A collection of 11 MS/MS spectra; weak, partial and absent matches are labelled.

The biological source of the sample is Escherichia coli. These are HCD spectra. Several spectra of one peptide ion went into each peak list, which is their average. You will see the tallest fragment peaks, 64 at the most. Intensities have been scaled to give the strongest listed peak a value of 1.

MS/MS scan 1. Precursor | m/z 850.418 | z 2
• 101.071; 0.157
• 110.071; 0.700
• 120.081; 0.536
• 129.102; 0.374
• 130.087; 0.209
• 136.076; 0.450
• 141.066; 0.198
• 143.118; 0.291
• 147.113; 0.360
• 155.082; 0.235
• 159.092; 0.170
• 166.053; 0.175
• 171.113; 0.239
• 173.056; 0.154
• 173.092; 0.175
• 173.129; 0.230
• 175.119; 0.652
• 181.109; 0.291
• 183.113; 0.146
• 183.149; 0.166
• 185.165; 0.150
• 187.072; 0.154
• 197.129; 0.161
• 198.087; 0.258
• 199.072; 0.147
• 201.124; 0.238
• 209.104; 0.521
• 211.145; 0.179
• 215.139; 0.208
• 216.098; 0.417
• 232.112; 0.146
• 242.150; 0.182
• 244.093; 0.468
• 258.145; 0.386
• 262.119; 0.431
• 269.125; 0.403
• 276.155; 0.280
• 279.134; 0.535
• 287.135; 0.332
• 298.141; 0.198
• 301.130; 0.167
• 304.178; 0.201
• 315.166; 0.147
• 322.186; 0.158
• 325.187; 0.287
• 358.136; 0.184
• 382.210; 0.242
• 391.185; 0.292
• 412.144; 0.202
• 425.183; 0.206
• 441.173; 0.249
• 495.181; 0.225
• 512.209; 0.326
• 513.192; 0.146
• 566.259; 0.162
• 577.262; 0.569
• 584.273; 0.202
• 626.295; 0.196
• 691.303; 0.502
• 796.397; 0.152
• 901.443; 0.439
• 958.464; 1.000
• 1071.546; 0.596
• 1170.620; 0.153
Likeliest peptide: AN[Deamidated]GANTVIGPLNWDEK (0.99)
Theoretical neutral mass: 1698.8213 Da
Intensity explained: 47%
Protein: Leucine-specific-binding protein (livK, P04816)
Order taken from the database: A1-N2, A4-T6, P10-L11
Explained peaks:
y8: 958.464
y9: 1071.546
y4: 577.262
y5: 691.303
b3: 244.093
y7: 901.443
a3: 216.098
internal ANT-H2O: 269.125
y2-H2O: 258.145
y1-H2O: 129.102
y1: 147.113
internal ANT: 287.135
b6-H2O: 512.209
y3: 391.185
internal PLN: 325.187
y2: 276.155
internal GPLN: 382.210
y1-NH3: 130.087
b5-NH3: 412.144
internal PLNWD: 626.295
internal N[Deamidated]GAN: 358.136
immonium W: 159.092
b2: 187.072
y10: 1170.620
internal NTV: 315.166
b6-NH3: 513.192

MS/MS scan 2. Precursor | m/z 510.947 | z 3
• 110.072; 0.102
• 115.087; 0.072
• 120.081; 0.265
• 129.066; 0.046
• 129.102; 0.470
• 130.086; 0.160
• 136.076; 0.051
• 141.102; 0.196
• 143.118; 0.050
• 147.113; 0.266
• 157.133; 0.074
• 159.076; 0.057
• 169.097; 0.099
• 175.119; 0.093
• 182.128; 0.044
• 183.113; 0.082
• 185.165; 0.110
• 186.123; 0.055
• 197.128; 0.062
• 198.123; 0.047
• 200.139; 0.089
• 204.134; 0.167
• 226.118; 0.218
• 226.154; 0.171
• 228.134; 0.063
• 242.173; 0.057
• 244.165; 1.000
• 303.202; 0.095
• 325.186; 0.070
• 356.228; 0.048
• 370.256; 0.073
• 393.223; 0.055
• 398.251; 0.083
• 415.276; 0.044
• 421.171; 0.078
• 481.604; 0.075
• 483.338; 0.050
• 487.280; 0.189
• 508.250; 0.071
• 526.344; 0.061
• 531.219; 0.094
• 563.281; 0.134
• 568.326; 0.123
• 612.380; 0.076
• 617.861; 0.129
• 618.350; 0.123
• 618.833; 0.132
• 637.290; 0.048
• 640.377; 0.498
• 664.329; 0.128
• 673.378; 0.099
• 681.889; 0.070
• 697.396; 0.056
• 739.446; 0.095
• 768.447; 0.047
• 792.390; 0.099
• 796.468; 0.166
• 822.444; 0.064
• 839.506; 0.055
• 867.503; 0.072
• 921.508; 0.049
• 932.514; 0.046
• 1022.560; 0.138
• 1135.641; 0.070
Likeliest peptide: ALRGLEVGATGFDPK (0.99)
Theoretical neutral mass: 1529.8202 Da
Intensity explained: 52%
Protein: Carbamoyl phosphate synthase large chain (carB, P00968)
Order taken from the database: A1-G4, L5-E6, G11-D13
Explained peaks:
y2: 244.165
b6: 640.377
y1-H2O: 129.102
y1: 147.113
immonium F: 120.081
y2-H2O: 226.154
b8: 796.468
y1-NH3: 130.086
y5: 563.281
y6: 664.329
y8: 792.390
b7: 739.446
b4: 398.251
internal TGFD: 421.171
a6: 612.380
a2: 157.133
a4: 370.256
b9: 867.503
internal VGA: 228.134
a9: 839.506

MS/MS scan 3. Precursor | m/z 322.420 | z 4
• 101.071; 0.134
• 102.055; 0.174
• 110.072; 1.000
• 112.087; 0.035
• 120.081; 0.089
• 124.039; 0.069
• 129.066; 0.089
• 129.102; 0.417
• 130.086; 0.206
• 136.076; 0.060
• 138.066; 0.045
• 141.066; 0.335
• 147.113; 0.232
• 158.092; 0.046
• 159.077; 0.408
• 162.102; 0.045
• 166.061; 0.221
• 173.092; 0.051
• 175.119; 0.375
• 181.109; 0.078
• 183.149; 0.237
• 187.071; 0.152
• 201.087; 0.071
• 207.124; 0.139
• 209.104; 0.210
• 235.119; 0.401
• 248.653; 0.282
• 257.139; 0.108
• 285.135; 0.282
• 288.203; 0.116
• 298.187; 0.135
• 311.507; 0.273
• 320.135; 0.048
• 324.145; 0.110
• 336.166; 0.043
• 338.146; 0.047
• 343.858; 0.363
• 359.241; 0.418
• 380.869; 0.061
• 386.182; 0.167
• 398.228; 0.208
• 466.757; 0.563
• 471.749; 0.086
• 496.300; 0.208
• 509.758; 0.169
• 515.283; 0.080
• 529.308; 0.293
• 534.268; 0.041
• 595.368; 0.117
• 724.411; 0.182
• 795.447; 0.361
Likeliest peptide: AGEPHAEVHALR (0.99)
Theoretical neutral mass: 1285.6527 Da
Intensity explained: 68%
Protein: Riboflavin biosynthesis protein RibD (ribD, P25539)
Order taken from the database: A1-G2
Explained peaks:
immonium H: 110.072
y8++: 466.757
y3: 359.241
internal GE-CO: 159.077
internal PH: 235.119
y1: 175.119
y9+++: 343.858
y7: 795.447
y4++: 248.653
y8+++: 311.507
internal HA: 209.104
y4: 496.300
y7++: 398.228
y6: 724.411
immonium E: 102.055
internal GE: 187.071
internal PH-CO: 207.124
y5++: 298.187
a2: 101.071
y5: 595.368
y2: 288.203
b2: 129.066
y9++: 515.283
internal HA-CO: 181.109
internal AE: 201.087
internal AE-CO: 173.092
internal HAE-H2O: 320.135
internal HAE: 338.146
y1-NH3: 158.092
internal PHAEV: 534.268
immonium R-NH3: 112.087

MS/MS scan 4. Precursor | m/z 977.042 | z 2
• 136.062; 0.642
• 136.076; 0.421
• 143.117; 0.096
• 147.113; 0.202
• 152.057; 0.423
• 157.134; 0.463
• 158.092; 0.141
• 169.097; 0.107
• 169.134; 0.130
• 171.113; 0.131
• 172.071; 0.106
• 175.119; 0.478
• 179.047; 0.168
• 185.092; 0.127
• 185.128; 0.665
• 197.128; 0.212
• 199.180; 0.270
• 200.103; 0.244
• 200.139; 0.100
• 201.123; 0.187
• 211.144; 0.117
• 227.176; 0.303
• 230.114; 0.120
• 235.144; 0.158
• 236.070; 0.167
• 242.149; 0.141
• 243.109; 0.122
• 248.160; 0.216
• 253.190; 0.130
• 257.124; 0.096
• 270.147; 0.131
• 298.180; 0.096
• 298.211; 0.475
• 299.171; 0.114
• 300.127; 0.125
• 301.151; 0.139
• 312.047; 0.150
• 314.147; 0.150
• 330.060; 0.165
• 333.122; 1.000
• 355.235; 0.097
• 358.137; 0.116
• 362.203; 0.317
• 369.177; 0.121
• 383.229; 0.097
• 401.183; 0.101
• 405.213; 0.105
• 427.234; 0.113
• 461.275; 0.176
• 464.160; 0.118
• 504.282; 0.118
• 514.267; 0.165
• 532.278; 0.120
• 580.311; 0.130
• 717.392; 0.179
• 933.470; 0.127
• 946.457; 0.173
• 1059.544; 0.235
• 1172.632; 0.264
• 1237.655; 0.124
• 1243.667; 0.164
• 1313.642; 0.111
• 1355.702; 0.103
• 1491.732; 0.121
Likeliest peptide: ALLLGNQALLNDQQVNTK (0.99)
Theoretical neutral mass: 1952.0691 Da
Intensity explained: 31%
Order taken from the database: A1-L2, L4-Q7, N11-D12
Explained peaks:
b2: 185.128
b3: 298.211
a2: 157.134
y3: 362.203
y10: 1172.632
y9: 1059.544
y2: 248.160
y1: 147.113
y6: 717.392
y4: 461.275
y8: 946.457
y11: 1243.667
internal NQA: 314.147
internal GNQ: 300.127
internal NDQ: 358.137
internal NQAL: 427.234

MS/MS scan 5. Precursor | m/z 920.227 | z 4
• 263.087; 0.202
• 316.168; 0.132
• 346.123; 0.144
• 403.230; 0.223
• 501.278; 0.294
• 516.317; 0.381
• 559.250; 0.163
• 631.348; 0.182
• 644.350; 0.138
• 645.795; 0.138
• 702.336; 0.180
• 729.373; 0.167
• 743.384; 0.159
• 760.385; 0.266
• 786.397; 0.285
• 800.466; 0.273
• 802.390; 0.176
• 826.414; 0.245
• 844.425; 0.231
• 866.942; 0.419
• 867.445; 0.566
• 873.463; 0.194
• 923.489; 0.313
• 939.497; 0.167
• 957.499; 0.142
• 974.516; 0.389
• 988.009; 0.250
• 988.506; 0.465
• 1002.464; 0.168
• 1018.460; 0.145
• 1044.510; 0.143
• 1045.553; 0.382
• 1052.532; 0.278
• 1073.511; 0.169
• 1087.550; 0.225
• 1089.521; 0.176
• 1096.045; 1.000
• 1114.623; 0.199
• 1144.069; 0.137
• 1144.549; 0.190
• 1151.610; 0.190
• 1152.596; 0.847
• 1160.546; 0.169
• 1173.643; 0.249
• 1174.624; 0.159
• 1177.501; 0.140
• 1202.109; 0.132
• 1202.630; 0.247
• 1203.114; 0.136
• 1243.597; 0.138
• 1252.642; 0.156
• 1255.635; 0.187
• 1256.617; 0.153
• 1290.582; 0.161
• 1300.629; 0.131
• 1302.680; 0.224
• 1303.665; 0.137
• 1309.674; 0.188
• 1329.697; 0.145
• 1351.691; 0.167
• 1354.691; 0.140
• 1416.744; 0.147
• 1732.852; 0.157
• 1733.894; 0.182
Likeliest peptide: AM[Oxidation]LQDIATLTGGTVISEEIGM[Oxidation]VLEKATLEDLGQAK (0.90)
Theoretical neutral mass: 3676.8791 Da
Intensity explained: 20%
Order taken from the database: A1-L23, G32-K35
Explained peaks:
y9: 974.516
y10: 1045.553
y5: 516.317
y7: 760.385
y11: 1173.643
y12: 1302.680
y4: 403.230
y8: 873.463
y6: 631.348
y9-NH3: 957.499
y12 M+1: 1303.665
y6++: 316.168

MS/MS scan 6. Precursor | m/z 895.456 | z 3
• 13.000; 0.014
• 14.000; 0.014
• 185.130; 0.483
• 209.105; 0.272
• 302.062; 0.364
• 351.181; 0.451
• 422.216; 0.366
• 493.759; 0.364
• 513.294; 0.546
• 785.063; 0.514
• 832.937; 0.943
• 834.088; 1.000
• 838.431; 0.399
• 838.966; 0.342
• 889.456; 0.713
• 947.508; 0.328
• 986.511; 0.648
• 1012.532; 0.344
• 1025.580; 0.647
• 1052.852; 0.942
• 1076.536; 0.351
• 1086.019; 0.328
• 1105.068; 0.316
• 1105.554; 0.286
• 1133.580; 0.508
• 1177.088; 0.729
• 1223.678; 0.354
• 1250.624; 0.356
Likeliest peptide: ALFSGGEETKPSEQPTPKAEAKPER (0.90)
Theoretical neutral mass: 2683.3453 Da
Intensity explained: 60%
Order taken from the database: A1-L2, G6-E8, T9-K10, P11-Q14, P15-T16, P17-R25
Explained peaks:
y23+++: 834.088
y15++: 832.937
y22++: 1177.088
prec-H2O+++: 889.456
y9: 1025.580
y9++: 513.294
y22+++: 785.063
y21++: 1133.580
b2: 185.130
y23++: 1250.624
y11: 1223.678
y17++: 947.508
y20++: 1105.068
y20++ M+1: 1105.554

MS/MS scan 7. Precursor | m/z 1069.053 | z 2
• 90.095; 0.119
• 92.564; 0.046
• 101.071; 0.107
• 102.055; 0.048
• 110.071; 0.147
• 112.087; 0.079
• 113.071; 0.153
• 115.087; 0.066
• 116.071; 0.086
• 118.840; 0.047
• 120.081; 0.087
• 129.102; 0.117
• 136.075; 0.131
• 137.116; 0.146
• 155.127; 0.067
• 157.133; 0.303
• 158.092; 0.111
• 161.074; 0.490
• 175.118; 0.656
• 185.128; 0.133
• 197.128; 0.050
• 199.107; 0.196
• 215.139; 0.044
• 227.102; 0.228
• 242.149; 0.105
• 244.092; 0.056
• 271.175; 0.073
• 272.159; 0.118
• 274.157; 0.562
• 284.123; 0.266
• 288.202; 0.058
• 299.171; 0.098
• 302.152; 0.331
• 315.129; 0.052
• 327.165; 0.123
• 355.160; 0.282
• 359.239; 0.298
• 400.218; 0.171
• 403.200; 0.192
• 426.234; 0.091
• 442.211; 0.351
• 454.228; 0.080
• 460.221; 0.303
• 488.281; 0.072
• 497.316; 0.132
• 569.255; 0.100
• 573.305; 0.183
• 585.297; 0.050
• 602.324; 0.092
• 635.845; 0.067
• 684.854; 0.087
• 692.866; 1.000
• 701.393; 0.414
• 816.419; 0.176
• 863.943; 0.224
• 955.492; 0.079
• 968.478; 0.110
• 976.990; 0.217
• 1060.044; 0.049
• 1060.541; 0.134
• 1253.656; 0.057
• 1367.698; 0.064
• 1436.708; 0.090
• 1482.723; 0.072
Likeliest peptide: AIPEGAVDNGQLRDVNEAIR (0.99)
Theoretical neutral mass: 2136.0923 Da
Intensity explained: 59%
Protein: Ketol-acid reductoisomerase (NADP(+)) (ilvC, P05793)
Order taken from the database: A1-I2, P3-E4, G5-D8, G10-R13
Explained peaks:
y12++: 692.866
y1: 175.118
y6: 701.393
a2: 157.133
y3: 359.239
internal PEGA: 355.160
internal PEG: 284.123
internal PE: 227.102
y16++: 863.943
y18++: 976.990
internal PE-CO: 199.107
y7: 816.419
prec-NH3++: 1060.541
b2: 185.128
y1-NH3: 158.092
y18-NH3++: 968.478
immonium Q: 101.071
internal QL: 242.149
internal PEGAVD: 569.255
internal GQL: 299.171
y5: 602.324
b14: 1436.708
internal PEGAV: 454.228
immonium R-NH3: 112.087
y8-NH3: 955.492
y2-NH3: 271.175
y4: 488.281
y13-NH3: 1482.723
y11++: 635.845
y12-NH3: 1367.698
y2: 288.202
y11-NH3: 1253.656
internal NE: 244.092
internal NEA: 315.129
y5-NH3: 585.297
prec-H2O++: 1060.044
immonium E: 102.055

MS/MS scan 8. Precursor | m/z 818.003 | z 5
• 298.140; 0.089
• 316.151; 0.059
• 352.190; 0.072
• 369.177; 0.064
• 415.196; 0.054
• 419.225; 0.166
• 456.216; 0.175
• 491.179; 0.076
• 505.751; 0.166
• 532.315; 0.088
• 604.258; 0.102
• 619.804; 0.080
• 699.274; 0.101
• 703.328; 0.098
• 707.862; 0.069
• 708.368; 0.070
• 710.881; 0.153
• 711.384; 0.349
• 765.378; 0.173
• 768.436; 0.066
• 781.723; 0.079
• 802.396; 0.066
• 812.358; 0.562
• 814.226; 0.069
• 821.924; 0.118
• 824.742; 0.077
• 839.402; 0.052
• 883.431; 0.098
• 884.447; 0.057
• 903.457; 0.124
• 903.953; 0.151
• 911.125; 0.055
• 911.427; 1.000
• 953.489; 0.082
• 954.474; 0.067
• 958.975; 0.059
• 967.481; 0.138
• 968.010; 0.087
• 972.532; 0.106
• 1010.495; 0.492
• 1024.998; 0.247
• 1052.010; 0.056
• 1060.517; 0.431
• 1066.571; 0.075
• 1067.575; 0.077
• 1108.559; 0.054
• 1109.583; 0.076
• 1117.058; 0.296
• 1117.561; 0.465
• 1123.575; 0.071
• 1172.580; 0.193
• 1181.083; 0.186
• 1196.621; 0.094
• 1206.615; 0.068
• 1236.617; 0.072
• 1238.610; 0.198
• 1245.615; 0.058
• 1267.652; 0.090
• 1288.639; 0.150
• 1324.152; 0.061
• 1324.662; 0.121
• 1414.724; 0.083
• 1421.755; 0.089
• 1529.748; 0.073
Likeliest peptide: AHPYDDLVVLDVTASQ[Deamidated]QLADQYLDFASHGFHVISANK (0.80); alternatively AHPYDDLVVLDVTASQQ[Deamidated]LADQYLDFASHGFHVISANK (0.15)
Protein: Bifunctional aspartokinase/homoserine dehydrogenase 2 (metL, P00562)
Explained peaks (first sequence):
b8: 911.427
b7: 812.358
b9: 1010.495
y20++ M+1: 1117.561
y19++: 1060.517
y20++: 1117.058
y18++: 1024.998
b11: 1238.610
y21-NH3++: 1172.580
y21++: 1181.083
b8++: 456.216
y14++: 765.378
y4: 419.225
b9++: 505.751
y16++ M+1: 903.953
y17++: 967.481
y16++: 903.457
y24++: 1324.662
y15++: 821.924
y9: 972.532
internal PYDDL: 604.258
b6: 699.274
y24+++: 883.431
internal PYDDLV: 703.328
y11: 1196.621
y12: 1267.652
internal DVT-H2O: 298.140
y5: 532.315
y13: 1414.724
b11++: 619.804
y10: 1109.583
internal PYDD: 491.179
y14: 1529.748
y22-H2O++: 1236.617
b10: 1123.575
y13++ M+1: 708.368
y13++: 707.862
y33+++: 1206.615
y7: 768.436
internal DVT: 316.151
y17-NH3++: 958.975
y22++: 1245.615
y19-NH3++: 1052.010
y20-NH3++: 1108.559

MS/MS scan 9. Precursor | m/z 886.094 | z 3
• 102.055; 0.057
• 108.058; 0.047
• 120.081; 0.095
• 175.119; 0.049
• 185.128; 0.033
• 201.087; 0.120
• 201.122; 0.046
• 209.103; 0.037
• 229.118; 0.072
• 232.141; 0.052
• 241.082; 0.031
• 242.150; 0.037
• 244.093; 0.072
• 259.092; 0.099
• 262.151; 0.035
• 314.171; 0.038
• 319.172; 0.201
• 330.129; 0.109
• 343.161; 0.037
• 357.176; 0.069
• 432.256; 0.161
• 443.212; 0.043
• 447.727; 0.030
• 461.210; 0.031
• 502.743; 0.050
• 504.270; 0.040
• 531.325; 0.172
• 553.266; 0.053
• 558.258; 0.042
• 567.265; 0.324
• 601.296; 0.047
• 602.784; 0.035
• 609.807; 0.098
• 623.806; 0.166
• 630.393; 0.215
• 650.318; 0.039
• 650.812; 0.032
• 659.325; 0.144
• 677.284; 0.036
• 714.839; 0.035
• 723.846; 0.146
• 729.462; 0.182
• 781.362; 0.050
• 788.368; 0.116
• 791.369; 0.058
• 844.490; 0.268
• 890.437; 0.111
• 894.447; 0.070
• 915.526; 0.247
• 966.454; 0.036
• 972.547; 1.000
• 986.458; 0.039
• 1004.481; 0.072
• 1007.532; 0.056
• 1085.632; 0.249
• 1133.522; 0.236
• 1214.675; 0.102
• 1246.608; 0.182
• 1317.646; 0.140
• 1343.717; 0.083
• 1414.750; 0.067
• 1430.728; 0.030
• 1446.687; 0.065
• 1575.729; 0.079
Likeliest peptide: AHPDVFNILLQVMDN[Deamidated]GTLTDNN[Deamidated]GR (0.80); alternatively AHPDVFNILLQVMDN[Deamidated]GTLTDN[Deamidated]NGR (0.05)
Protein: ATP-dependent Clp protease ATP-binding subunit ClpA (clpA, P0ABH9)
Explained peaks (first sequence):
immonium F: 120.081
b8: 894.447
b9: 1007.532
y2: 232.141
b7: 781.362
y1: 175.119
b9++: 504.270
b2: 209.103
y6: 677.284
y4: 461.210
b8++: 447.727

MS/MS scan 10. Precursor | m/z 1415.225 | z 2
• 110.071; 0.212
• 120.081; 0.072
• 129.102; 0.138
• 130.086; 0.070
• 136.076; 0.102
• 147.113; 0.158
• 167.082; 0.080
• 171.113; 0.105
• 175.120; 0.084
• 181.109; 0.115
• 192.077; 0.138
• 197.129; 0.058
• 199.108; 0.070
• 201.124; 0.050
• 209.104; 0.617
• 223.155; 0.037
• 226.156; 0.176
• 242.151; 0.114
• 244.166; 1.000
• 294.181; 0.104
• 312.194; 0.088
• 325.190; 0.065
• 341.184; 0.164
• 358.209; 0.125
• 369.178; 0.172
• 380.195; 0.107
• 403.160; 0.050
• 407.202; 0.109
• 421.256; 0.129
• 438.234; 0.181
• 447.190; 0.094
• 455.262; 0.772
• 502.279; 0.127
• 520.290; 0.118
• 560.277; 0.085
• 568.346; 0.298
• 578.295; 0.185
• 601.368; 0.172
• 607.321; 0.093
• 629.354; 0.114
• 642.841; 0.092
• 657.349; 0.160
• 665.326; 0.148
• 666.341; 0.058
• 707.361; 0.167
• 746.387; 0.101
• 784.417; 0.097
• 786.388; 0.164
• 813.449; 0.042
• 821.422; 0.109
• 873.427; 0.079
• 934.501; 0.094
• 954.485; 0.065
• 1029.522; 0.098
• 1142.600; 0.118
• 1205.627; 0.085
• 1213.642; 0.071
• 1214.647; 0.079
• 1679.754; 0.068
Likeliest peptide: AHPTLHESVGLAAEVFEGSITDLPNPK (0.99)
Theoretical neutral mass: 2828.4345 Da
Intensity explained: 81%
Protein: Dihydrolipoyl dehydrogenase (lpdA, P0A9P0)
Order taken from the database: A1-H2, P3-T4, V9-G10, V15-I20, T21-D22
Explained peaks:
y2: 244.166
y4: 455.262
b2: 209.104
y5: 568.346
immonium H: 110.071
internal PTLHE: 578.295
y4-NH3: 438.234
y2-H2O: 226.156
b14++: 707.361
y3-NH3: 341.184
b7: 786.388
b6: 657.349
y1: 147.113
internal PTLHES: 665.326
y1-H2O: 129.102
b5-H2O: 502.279
y3: 358.209
b11: 1142.600
b5: 520.290
a2: 181.109
internal GLA: 242.151
a6: 629.354
b4: 407.202
b16-H2O++: 821.422
internal LHE: 380.195
internal GL: 171.113
internal PTL-H2O: 294.181
b10: 1029.522
y7: 784.417
b13++: 642.841
internal PTL: 312.194
b12 M+1: 1214.647
b8: 873.427
immonium F: 120.081
b12: 1213.642
y1-NH3: 130.086
internal PT: 199.108
internal LPN: 325.190
b9-H2O: 954.485
y6-NH3: 666.341
internal SI: 201.124

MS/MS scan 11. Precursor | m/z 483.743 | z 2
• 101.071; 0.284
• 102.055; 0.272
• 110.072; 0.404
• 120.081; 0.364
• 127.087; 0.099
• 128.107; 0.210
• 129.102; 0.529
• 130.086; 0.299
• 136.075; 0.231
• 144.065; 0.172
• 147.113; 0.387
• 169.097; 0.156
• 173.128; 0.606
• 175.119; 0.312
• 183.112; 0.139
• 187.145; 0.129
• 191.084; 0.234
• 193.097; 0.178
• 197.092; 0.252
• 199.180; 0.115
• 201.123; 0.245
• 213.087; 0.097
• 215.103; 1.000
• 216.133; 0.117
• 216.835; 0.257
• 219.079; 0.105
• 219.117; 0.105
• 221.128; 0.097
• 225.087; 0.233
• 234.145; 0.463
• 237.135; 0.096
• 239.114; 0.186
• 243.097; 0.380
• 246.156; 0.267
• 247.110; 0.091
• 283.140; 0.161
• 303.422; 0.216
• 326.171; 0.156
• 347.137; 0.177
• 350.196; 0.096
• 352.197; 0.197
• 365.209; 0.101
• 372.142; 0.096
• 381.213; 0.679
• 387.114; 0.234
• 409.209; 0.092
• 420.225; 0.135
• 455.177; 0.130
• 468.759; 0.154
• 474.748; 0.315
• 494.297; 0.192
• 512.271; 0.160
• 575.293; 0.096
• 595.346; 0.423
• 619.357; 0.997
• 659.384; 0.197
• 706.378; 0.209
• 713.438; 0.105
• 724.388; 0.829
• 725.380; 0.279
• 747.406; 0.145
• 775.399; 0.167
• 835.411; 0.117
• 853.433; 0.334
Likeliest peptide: [Acetyl]-AEETIFSK (0.99)
Theoretical neutral mass: 965.4706 Da
Intensity explained: 44%
Protein: Purine nucleoside phosphoramidase (hinT, P0ACE7)
Order taken from the database: none
Explained peaks:
a2: 215.103
y6: 724.388
y3: 381.213
y1-H2O: 129.102
y2: 234.145
y5: 595.346
y1: 147.113
b2: 243.097
immonium F: 120.081
y7: 853.433
y1-NH3: 130.086
y6 M+1: 725.380
immonium E: 102.055
b2-H2O: 225.087
y6-H2O: 706.378
y4: 494.297
b4-H2O: 455.177
y2-H2O: 216.133
b3: 372.142